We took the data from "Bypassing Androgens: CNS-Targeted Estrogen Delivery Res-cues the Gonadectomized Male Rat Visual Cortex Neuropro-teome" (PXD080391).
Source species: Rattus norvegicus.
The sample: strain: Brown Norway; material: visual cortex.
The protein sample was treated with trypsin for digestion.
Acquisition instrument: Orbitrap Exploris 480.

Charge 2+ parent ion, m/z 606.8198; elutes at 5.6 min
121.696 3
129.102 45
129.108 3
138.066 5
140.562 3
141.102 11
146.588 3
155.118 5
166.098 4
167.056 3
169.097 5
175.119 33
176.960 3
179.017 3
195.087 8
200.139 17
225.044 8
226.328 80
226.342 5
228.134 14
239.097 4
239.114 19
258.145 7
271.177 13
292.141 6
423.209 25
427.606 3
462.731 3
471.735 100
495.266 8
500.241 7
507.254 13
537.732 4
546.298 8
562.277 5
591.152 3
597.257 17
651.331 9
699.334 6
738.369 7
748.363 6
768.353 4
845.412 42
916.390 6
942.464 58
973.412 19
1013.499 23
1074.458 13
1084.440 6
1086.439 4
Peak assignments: 141.102 int. AP-CO | 169.097 int. AP | 175.119 y1 | 200.139 b2 | 271.177 b3 | 423.209 y7(2+) | 462.731 y8-H2O(2+) | 471.735 y8(2+) | 507.254 y9(2+) | 546.298 y4 | 748.363 y6 | 845.412 y7 | 942.464 y8 | 1013.499 y9
Putative IDs:
1. AKAPPSDKQDR	very strong, 99%
Mods: none
Elemental formula: C50H85N17O18
Bond coverage: 6 of 10
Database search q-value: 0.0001
Protein match: Heat shock 70 kDa protein 4L (Hspa4l, F7F2F3)
Position in protein: 736-746
Organism: Rattus norvegicus
Observed mass: 1211.625 Da
Order not shown by the fragments: A1-K2, S6-D7, K8-D10